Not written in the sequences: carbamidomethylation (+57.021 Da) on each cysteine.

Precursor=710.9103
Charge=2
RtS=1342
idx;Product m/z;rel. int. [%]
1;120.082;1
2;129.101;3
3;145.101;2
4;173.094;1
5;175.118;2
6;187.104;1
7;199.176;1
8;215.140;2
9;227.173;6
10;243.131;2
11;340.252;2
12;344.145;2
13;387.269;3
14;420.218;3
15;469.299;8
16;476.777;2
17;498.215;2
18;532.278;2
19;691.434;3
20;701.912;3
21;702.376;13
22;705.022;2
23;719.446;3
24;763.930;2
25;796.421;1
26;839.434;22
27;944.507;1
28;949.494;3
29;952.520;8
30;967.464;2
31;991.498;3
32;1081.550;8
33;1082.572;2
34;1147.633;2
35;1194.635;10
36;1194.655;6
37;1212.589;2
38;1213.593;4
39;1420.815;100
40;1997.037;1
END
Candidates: {"LILELHGEEIVR": "99%"}
Modified residues: none; Formula: C64H109N17O19; Error: -1.8 ppm; Explained intensity: 76%; Precursor neutral mass: 1419.806 Da
Matched peaks: 175.118 -> y1; 227.173 -> b2; 387.269 -> y3; 420.218 -> y7++; 469.299 -> b4; 532.278 -> y9-H2O++; 701.912 -> precursor-H2O++; 702.376 -> y6; 719.446 -> b6; 839.434 -> y7; 952.520 -> y8; 1081.550 -> y9; 1147.633 -> b10; 1194.655 -> y10; 1420.815 -> precursor

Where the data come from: Sample details: organism: Schwanniomyces etchellsii; strain: CECT 11406; material: yeast cells. The peptides result from digestion with trypsin. Data were collected on TripleTOF 6600+.